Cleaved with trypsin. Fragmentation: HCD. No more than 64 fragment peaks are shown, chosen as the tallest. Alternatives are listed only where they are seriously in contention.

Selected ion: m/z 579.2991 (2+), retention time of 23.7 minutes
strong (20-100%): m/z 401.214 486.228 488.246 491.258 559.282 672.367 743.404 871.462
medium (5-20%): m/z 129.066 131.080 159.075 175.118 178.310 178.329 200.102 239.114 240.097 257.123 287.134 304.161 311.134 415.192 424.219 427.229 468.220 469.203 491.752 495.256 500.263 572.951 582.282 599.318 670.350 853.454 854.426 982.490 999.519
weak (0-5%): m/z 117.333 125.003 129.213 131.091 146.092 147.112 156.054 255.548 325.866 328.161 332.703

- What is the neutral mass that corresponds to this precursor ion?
  1156.584 Da. Working: subtract the proton mass 1.00728 from the m/z, then multiply by 2.

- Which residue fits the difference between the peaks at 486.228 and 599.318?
  The match is leucine or isoleucine (L/I): gap 113.090, residue mass 113.084.

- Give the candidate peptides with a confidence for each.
  SAQQALASPER, high

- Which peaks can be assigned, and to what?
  [(175.118, "y1"), (304.161, "y2"), (401.214, "y3"), (488.246, "y4"), (559.282, "y5"), (672.367, "y6"), (743.404, "y7"), (871.462, "y8"), (999.519, "y9"), (500.263, "y9++"), (159.075, "b2"), (287.134, "b3"), (415.192, "b4"), (486.228, "b5"), (599.318, "b6"), (670.350, "b7"), (853.454, "y8-H2O"), (427.229, "y8-H2O++"), (982.490, "y9-NH3"), (491.258, "y9-H2O++"), (491.752, "y9-NH3++"), (468.220, "b5-H2O"), (469.203, "b5-NH3"), (582.282, "b6-NH3"), (131.080, "a2"), (200.102, "int AQ"), (257.123, "int QQ"), (328.161, "int AQQ")]

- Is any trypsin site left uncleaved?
  No, none.